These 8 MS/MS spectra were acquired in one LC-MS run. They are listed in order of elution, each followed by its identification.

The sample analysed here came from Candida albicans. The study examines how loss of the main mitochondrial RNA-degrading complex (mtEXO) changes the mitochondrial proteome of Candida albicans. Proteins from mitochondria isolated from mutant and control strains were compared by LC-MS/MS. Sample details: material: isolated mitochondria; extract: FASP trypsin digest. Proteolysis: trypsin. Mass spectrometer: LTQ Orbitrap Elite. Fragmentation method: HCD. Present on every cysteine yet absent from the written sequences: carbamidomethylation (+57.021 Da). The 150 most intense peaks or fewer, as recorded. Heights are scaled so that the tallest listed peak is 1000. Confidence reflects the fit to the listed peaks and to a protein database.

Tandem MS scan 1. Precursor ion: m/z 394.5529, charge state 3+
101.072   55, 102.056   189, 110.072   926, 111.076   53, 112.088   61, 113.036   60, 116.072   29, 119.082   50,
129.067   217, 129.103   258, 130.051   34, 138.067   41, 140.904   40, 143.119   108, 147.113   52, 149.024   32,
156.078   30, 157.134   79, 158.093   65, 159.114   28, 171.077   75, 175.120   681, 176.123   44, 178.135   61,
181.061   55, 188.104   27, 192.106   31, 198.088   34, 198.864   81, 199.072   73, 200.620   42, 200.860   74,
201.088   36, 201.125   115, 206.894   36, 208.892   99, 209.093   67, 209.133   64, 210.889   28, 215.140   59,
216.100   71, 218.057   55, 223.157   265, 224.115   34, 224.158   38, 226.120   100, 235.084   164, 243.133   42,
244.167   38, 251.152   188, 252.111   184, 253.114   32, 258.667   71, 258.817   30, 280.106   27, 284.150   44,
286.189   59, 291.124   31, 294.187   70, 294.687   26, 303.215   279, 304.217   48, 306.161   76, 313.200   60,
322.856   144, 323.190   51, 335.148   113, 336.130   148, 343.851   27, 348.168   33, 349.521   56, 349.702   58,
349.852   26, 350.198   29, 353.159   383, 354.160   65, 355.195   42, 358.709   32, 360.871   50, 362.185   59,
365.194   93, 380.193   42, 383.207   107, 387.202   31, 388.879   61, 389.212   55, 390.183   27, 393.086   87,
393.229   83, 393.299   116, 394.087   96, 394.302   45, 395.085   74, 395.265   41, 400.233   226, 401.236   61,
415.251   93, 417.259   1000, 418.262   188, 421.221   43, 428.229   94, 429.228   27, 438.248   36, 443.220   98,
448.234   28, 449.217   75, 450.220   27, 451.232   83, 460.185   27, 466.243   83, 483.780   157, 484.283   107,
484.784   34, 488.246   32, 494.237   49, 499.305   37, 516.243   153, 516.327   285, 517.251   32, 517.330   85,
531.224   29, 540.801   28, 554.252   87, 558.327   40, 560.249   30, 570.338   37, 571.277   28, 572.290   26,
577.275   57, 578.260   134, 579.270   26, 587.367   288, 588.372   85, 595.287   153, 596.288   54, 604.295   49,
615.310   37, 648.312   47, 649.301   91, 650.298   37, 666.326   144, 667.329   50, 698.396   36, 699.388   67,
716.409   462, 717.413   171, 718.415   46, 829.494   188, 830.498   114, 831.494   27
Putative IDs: {"TNHIEAVNKR": "firm, 99%"}
Source protein: ATP synthase subunit 4 (ATP4, Q59ZE0) | Taxon: Candida albicans
Fragment matches:
102.056: imm(E)
110.072: imm(H)
111.076: imm(H) 13C
112.088: imm(R-17)
158.093: y1-17
175.120: y1
176.123: y1 13C
188.104: a2
198.088: b2-18
199.072: b2-17
200.620: y3-17(2+)
201.088: internal EA
209.133: y3(2+)
216.100: b2
223.157: internal HI-28
224.115: internal NH-28
224.158: internal HI-28 13C
251.152: internal HI
252.111: internal NH
253.114: internal NH 13C
258.667: y4(2+)
286.189: y2-17
294.187: y5(2+)
294.687: y5(2+) 13C
303.215: y2
304.217: y2 13C
322.856: y8(3+)
323.190: y8(3+) 13C
335.148: b3-18
336.130: b3-17
349.702: y6-18(2+)
350.198: y6-17(2+)
353.159: b3
354.160: b3 13C
358.709: y6(2+)
360.871: y9(3+)
362.185: internal HIE-18
365.194: internal NHI
380.193: internal HIE
388.879: prec-17(3+)
389.212: prec-17(3+) 13C
400.233: y3-17
401.236: y3-17 13C
415.251: y7(2+)
417.259: y3
418.262: y3 13C
438.248: a4
448.234: b4-18
449.217: b4-17
450.220: b4-17 13C
451.232: internal HIEA
466.243: b4
483.780: y8(2+)
484.283: y8(2+) 13C
484.784: y8(2+) 13C2
494.237: internal NHIE
499.305: y4-17
516.327: y4
517.330: y4 13C
540.801: y9(2+)
570.338: y5-17
577.275: b5-18
578.260: b5-17
587.367: y5
588.372: y5 13C
595.287: b5
596.288: b5 13C
648.312: b6-18
649.301: b6-17
666.326: b6
667.329: b6 13C
698.396: y6-18
699.388: y6-17
716.409: y6
717.413: y6 13C
718.415: y6 13C2
829.494: y7
830.498: y7 13C
831.494: y7 13C2

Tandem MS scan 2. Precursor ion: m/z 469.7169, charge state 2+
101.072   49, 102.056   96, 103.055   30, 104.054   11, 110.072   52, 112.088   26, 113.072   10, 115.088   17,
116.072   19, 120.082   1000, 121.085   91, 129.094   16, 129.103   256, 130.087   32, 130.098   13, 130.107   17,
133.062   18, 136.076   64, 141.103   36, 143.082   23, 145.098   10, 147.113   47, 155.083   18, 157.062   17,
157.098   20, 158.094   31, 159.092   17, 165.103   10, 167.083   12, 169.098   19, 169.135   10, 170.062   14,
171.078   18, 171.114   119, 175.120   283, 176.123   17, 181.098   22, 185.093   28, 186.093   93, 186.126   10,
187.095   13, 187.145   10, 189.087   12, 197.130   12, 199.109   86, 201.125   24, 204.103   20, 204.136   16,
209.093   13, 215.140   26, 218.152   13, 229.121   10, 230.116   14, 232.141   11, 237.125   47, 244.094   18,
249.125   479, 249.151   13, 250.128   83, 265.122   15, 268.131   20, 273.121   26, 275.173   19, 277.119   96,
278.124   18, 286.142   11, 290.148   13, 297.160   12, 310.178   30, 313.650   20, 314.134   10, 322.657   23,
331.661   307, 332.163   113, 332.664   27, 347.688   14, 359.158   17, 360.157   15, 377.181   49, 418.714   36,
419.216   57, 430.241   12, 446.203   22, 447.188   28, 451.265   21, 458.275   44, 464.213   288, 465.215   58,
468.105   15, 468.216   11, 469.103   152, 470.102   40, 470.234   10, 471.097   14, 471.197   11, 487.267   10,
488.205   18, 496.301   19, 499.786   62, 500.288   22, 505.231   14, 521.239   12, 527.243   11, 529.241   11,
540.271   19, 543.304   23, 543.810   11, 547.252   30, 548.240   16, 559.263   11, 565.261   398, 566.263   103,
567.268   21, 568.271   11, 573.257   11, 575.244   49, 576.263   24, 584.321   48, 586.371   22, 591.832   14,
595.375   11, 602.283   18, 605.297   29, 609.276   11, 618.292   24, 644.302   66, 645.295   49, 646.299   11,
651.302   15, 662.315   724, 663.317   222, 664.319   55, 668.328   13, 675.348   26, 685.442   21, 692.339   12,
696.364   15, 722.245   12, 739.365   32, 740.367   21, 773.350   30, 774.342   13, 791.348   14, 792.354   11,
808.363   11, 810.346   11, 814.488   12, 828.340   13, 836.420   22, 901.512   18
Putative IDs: {"FEPTSSDR": "firm, 99%"}
Source protein: Serine/threonine-protein phosphatase 2A 56 kDa regulatory subunit (RTS1, Q59Q44) | Taxon: Candida albicans
Fragment matches:
102.056: imm(E)
112.088: imm(R-17)
120.082: imm(F)
121.085: imm(F) 13C
158.094: y1-17
171.078: internal TS-18
171.114: internal PT-28
175.120: y1
176.123: y1 13C
181.098: internal PT-18
189.087: internal TS
199.109: internal PT
249.125: a2
250.128: a2 13C
268.131: internal PTS-18
273.121: y2-17
277.119: b2
278.124: b2 13C
286.142: internal PTS
290.148: y2
322.657: y6-18(2+)
331.661: y6(2+)
332.163: y6(2+) 13C
332.664: y6(2+) 13C2
360.157: y3-17
377.181: y3
446.203: y4-18
447.188: y4-17
464.213: y4
465.215: y4 13C
488.205: internal PTSSD
547.252: y5-18
565.261: y5
566.263: y5 13C
567.268: y5 13C2
568.271: y5 13C3
644.302: y6-18
662.315: y6
663.317: y6 13C
664.319: y6 13C2
773.350: y7-18
Looks chimeric with: VPAQTEYK (2+, m/z 468.25): y1 147.113, b2 197.130, y2 310.178, y4 540.271, y5 668.328, y6 739.365, y7 836.420

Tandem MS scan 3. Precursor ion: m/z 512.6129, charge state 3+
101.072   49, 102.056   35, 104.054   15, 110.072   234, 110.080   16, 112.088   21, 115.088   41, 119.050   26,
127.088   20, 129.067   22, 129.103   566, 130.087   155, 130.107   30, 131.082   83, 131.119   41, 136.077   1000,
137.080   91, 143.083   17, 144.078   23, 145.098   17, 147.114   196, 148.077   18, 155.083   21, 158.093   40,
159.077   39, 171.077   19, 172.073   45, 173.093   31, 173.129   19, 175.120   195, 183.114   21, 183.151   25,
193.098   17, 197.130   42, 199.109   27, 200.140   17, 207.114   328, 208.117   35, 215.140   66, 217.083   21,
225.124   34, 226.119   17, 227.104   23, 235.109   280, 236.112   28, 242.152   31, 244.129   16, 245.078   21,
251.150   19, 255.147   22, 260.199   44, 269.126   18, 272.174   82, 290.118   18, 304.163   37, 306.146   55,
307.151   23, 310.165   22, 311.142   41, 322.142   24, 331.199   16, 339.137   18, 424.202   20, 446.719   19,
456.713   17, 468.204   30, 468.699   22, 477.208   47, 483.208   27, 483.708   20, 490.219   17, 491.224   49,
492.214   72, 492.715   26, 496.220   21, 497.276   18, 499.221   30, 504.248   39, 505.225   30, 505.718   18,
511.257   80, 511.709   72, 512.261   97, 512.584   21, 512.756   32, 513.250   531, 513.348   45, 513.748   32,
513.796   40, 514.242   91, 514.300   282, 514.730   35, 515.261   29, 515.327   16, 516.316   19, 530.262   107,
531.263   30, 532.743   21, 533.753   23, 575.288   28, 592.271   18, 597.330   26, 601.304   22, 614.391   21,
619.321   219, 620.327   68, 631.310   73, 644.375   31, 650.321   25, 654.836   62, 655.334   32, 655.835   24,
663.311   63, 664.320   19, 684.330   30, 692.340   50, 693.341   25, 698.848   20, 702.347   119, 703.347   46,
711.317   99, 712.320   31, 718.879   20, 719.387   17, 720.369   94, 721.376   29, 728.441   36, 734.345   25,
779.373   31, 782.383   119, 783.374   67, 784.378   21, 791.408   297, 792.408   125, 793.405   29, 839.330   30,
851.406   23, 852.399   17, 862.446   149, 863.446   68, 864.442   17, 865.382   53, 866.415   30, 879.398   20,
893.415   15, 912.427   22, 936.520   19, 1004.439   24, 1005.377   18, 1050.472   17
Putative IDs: {"VKDEQAHNSGPLLK": "good, 90%"}
Source protein: Uncharacterized protein (PPR13, A0A1D8PEG5) | Taxon: Candida albicans
Fragment matches:
101.072: imm(Q)
102.056: imm(E)
110.072: imm(H)
129.103: y1-18
130.087: y1-17
130.107: y1-18 13C
147.114: y1
260.199: y2
533.753: b10(2+)
614.391: y6
654.836: y12(2+)
655.334: y12(2+) 13C
655.835: y12(2+) 13C2
718.879: y13(2+)
719.387: y13(2+) 13C
728.441: y7

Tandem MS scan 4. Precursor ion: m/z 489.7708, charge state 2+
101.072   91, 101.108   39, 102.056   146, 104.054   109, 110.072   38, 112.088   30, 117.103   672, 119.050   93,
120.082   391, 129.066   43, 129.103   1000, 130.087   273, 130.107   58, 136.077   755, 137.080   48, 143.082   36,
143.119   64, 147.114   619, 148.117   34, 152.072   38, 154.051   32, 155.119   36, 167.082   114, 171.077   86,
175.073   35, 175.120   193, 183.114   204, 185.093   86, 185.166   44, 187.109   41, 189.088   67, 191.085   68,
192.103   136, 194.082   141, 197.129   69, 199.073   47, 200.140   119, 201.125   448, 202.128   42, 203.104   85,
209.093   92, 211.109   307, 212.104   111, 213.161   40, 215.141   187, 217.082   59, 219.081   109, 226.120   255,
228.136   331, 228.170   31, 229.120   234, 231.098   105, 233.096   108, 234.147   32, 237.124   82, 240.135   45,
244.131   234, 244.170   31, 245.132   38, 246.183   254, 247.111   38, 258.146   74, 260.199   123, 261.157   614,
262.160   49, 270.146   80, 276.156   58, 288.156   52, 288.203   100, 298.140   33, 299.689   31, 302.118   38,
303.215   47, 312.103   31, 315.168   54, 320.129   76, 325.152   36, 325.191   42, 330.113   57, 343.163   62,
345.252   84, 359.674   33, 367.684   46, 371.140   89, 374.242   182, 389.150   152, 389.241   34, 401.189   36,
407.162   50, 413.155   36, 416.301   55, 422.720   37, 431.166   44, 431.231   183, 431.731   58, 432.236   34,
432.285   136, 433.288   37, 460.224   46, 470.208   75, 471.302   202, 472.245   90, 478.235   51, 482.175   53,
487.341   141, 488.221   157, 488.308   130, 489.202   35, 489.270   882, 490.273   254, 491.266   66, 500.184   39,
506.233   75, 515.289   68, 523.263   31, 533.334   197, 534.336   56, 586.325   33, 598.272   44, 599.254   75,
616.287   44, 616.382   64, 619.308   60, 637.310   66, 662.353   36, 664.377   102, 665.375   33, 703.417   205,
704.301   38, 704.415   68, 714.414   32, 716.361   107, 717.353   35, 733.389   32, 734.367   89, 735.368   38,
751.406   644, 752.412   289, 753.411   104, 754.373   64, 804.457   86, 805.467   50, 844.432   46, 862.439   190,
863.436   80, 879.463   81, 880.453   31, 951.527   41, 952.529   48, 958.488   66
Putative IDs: {"VQSMTSVVK": "firm, 99%"}
Source protein: Cytochrome b-c1 complex subunit 7, mitochondrial (QCR7, Q5ABS1) | Taxon: Candida albicans
Fragment matches:
101.072: imm(Q)
101.108: imm(K)
104.054: imm(M)
129.103: y1-18
130.087: y1-17
130.107: y1-18 13C
147.114: y1
148.117: y1 13C
200.140: a2
211.109: b2-17
228.136: b2
228.170: y2-18
246.183: y2
270.146: internal TSV-18
288.156: internal TSV
298.140: b3-17
302.118: internal SMT-18
315.168: b3
320.129: internal SMT
345.252: y3
407.162: internal SMTS
431.231: y8-18(2+)
431.731: y8-18(2+) 13C
432.236: y8-18(2+) 13C2
432.285: y4
433.288: y4 13C
533.334: y5
534.336: y5 13C
664.377: y6
665.375: y6 13C
751.406: y7
752.412: y7 13C
753.411: y7 13C2
862.439: y8-17
863.436: y8-17 13C
879.463: y8

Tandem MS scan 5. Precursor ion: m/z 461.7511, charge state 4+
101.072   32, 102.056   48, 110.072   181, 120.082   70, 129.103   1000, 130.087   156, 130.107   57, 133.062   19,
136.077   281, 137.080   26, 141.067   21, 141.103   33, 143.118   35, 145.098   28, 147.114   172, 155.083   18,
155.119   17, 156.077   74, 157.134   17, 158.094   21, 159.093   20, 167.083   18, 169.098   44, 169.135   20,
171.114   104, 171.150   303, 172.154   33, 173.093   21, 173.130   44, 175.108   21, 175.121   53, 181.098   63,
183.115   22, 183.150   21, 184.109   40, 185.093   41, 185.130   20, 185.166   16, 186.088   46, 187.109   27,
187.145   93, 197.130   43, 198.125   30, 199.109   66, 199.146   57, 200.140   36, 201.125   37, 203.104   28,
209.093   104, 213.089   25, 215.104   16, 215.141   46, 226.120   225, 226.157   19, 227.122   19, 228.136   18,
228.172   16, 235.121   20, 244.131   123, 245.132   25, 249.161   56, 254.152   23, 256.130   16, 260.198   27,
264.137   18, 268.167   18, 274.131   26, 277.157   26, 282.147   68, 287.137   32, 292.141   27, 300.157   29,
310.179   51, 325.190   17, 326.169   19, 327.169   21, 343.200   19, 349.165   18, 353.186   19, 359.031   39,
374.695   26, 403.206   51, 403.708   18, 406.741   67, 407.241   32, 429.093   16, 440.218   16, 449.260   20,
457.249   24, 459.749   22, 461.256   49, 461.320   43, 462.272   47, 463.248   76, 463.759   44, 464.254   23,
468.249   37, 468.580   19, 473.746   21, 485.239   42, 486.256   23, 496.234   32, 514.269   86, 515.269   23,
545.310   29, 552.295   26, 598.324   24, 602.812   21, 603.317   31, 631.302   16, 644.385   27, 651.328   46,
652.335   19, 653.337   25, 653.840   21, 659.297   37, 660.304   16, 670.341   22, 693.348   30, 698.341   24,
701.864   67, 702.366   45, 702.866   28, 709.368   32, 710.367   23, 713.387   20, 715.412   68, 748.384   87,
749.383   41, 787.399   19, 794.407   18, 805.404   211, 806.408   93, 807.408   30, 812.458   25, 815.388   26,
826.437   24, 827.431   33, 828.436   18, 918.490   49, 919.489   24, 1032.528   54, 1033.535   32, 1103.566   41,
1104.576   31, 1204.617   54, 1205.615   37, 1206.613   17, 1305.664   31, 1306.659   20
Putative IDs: {"VVDKPTTANIGPHGFYK": "firm, 99%"}
Source protein: Coatomer subunit beta (SEC26, Q5A6M6) | Taxon: Candida albicans
Fragment matches:
110.072: imm(H)
120.082: imm(F)
129.103: y1-18
130.087: y1-17
130.107: y1-18 13C
136.077: imm(Y)
137.080: imm(Y) 13C
147.114: y1
171.150: a2
172.154: a2 13C
199.146: b2
268.167: internal IGP
282.147: internal PTT-18
287.137: internal TAN
292.141: internal GPH
300.157: internal PTT
310.179: y2
326.169: y5(2+)
343.200: internal VDK
349.165: internal GPHG
374.695: y6(2+)
403.206: y7(2+)
403.708: y7(2+) 13C
440.218: y3-17
457.249: y3
459.749: y8(2+)
463.759: b9(2+)
468.249: y13(3+)
468.580: y13(3+) 13C
485.239: internal PTTAN
514.269: y4
515.269: y4 13C
552.295: y10(2+)
598.324: internal PTTANI
602.812: y11(2+)
603.317: y11(2+) 13C
651.328: y5
652.335: y5 13C
653.337: y12(2+)
653.840: y12(2+) 13C
693.348: y13-17(2+)
701.864: y13(2+)
702.366: y13(2+) 13C
702.866: y13(2+) 13C2
748.384: y6
749.383: y6 13C
805.404: y7
806.408: y7 13C
807.408: y7 13C2
812.458: b8
918.490: y8
919.489: y8 13C
1032.528: y9
1033.535: y9 13C
1103.566: y10
1104.576: y10 13C
1204.617: y11
1205.615: y11 13C
1206.613: y11 13C2
1305.664: y12
1306.659: y12 13C

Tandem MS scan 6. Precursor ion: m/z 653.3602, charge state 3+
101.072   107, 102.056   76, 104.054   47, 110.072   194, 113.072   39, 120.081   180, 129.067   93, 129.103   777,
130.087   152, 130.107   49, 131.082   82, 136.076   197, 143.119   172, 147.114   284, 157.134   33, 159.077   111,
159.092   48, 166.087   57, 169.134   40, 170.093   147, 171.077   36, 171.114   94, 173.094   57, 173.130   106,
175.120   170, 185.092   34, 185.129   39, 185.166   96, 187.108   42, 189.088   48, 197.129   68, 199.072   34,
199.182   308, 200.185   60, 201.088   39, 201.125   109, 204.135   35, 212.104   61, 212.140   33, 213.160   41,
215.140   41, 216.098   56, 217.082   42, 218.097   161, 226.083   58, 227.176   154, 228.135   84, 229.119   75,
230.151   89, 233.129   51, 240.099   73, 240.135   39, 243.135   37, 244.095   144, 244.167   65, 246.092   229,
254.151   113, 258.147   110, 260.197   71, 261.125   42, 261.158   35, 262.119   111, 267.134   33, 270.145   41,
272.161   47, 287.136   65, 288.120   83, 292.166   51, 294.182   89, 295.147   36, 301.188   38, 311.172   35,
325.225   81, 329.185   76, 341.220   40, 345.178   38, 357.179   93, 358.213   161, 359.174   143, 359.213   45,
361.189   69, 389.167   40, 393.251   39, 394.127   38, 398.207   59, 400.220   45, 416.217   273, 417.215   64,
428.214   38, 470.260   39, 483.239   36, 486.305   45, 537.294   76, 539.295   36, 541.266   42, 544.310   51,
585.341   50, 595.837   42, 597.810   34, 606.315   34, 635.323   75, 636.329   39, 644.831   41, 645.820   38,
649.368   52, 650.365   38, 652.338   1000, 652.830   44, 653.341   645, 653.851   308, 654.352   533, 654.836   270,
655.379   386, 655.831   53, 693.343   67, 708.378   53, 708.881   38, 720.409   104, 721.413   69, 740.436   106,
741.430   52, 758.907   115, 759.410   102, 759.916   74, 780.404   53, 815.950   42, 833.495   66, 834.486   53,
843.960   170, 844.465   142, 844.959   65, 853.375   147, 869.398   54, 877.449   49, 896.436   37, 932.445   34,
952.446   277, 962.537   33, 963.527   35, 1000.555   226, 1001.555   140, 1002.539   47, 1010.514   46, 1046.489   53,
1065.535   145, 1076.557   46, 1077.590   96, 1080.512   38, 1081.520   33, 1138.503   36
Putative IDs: {"ASLGLTADTKPYPVKPGDK": "firm, 99%"}
Source protein: Rho GDP-dissociation inhibitor (RDI1, Q5AND4) | Taxon: Candida albicans
Fragment matches:
129.103: y1-18
130.087: y1-17
130.107: y1-18 13C
131.082: a2
136.076: imm(Y)
147.114: y1
159.077: b2
240.135: internal SLG-18
244.167: a3
254.151: b3-18
258.147: internal SLG
272.161: b3
288.120: internal TAD
301.188: a4
311.172: b4-18
325.225: internal PVK
329.185: b4
345.178: internal DTK
389.167: internal TADT
398.207: y4-18
416.217: y4
544.310: y5
585.341: internal PYPVK
708.378: y13(2+)
708.881: y13(2+) 13C
740.436: y7
758.907: y14(2+)
759.410: y14(2+) 13C
759.916: y14(2+) 13C2
843.960: y16(2+)
844.465: y16(2+) 13C
1000.555: y9
1001.555: y9 13C
Looks chimeric with: LLNELAYKPNK (2+, m/z 651.88): b2 227.176, y2 261.158, b3 341.220, y3 358.213, b4 470.260, y4 486.305, y5 649.368, y6 720.409, y7 833.495, y8 962.537

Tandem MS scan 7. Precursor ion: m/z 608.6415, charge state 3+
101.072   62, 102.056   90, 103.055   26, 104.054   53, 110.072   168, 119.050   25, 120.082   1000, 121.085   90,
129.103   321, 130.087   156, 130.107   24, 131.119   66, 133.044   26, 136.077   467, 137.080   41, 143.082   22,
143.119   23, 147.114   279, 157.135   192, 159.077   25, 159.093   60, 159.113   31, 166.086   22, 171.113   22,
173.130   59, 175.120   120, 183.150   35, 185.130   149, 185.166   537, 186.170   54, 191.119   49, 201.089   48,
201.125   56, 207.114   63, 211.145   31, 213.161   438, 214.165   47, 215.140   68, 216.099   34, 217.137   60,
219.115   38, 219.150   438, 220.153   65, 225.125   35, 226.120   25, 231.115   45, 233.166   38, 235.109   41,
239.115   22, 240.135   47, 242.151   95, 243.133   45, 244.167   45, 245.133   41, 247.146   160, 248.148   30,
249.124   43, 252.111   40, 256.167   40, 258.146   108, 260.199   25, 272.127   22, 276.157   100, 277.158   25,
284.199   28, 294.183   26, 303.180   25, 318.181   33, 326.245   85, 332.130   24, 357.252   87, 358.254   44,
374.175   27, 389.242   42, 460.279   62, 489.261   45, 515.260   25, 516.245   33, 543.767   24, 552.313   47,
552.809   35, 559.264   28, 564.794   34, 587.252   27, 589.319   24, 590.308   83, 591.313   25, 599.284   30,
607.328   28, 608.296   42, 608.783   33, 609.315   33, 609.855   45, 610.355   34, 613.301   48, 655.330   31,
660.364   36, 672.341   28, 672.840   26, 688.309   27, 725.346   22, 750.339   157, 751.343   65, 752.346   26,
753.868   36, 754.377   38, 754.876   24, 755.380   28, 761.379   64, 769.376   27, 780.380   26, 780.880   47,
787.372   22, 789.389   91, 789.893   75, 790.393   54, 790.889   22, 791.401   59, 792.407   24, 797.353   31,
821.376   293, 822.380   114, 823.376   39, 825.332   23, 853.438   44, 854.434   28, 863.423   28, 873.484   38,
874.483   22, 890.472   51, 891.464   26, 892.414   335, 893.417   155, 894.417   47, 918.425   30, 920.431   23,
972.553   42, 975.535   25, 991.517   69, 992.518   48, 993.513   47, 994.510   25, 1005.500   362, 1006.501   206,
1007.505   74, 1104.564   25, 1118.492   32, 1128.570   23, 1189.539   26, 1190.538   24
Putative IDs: {"VFAYTNHTVMAEALEK": "firm, 99%"}
Source protein: Alpha-1,4 glucan phosphorylase (GPH1, A0A1D8PQQ3) | Taxon: Candida albicans
Fragment matches:
102.056: imm(E)
104.054: imm(M)
110.072: imm(H)
120.082: imm(F)
121.085: imm(F) 13C
129.103: y1-18
130.087: y1-17
130.107: y1-18 13C
136.077: imm(Y)
137.080: imm(Y) 13C
147.114: y1
219.150: a2
220.153: a2 13C
247.146: b2
248.148: b2 13C
258.146: y2-18
272.127: internal AEA
276.157: y2
277.158: y2 13C
318.181: b3
332.130: internal MAE
389.242: y3
460.279: y4
564.794: y10(2+)
589.319: y5
613.301: y11-17(2+)
660.364: y6
672.341: y12(2+)
672.840: y12(2+) 13C
753.868: y13(2+)
780.380: y14-18(2+)
780.880: y14-17(2+)
789.389: y14(2+)
789.893: y14(2+) 13C
790.393: y14(2+) 13C2
790.889: y14(2+) 13C3
791.401: y7
792.407: y7 13C
890.472: y8
991.517: y9
992.518: y9 13C
1128.570: y10

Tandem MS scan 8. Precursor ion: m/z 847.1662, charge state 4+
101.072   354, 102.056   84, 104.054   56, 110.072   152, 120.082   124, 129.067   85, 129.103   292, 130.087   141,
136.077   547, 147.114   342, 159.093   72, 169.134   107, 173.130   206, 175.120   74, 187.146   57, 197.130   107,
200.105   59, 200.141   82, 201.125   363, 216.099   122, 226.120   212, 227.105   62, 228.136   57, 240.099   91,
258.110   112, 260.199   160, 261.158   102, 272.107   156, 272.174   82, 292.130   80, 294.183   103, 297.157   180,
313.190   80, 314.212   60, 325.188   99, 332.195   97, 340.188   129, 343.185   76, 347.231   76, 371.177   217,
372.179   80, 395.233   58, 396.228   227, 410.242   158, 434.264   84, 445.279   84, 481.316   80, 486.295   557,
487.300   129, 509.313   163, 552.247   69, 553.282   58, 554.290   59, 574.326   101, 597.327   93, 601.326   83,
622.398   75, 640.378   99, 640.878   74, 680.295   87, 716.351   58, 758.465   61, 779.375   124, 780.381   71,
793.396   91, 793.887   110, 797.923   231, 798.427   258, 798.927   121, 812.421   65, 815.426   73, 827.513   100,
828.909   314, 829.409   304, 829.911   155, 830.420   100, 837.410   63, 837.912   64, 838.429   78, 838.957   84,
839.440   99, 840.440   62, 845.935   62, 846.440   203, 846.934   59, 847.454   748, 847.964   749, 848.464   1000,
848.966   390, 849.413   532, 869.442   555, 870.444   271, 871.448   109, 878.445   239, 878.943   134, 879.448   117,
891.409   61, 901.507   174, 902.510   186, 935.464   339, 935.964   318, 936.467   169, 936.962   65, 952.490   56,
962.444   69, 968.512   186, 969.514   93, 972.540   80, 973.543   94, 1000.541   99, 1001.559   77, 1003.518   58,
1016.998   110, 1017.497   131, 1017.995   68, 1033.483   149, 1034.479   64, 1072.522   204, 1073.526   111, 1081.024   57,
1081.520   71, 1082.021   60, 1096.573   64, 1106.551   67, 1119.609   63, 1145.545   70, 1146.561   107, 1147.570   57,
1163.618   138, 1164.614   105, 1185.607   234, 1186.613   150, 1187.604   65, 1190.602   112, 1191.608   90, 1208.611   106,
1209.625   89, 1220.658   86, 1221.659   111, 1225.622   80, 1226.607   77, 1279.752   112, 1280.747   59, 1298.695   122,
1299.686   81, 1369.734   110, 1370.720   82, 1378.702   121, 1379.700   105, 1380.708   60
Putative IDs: {"VDEAHQVVLDVHDQAVNYQEQVGSQYSSIK": "firm, 99%"}
Source protein: Meiotic sister chromatid recombination protein 1 (CAALFM_CR09140CA, A0A1D8PTW2) | Taxon: Candida albicans
Fragment matches:
101.072: imm(Q)
102.056: imm(E)
110.072: imm(H)
129.103: y1-18
130.087: y1-17
136.077: imm(Y)
147.114: y1
260.199: y2
347.231: y3
434.264: y4
552.247: b5
597.327: y5
779.375: b7
780.381: b7 13C
793.396: b14(2+)
812.421: y7
828.909: b15(2+)
829.409: b15(2+) 13C
829.911: b15(2+) 13C2
830.420: b15(2+) 13C3
869.442: y8
870.444: y8 13C
871.448: y8 13C2
878.445: b8
879.448: b8 13C
935.464: b17(2+)
935.964: b17(2+) 13C
936.467: b17(2+) 13C2
936.962: b17(2+) 13C3
968.512: y9
969.514: y9 13C
1016.998: b18(2+)
1017.497: b18(2+) 13C
1017.995: b18(2+) 13C2
1072.522: b19-17(2+)
1081.024: b19(2+)
1081.520: b19(2+) 13C
1082.021: b19(2+) 13C2
1096.573: y10
1106.551: b10
1145.545: b20(2+)
1225.622: y11
Looks chimeric with: SLISQYNQAIELANK (2+, m/z 846.46): b2 201.125, y2 261.158, b3 314.212, y3 332.195, y4 445.279, y5 574.326, y10 1163.618, y12 1378.702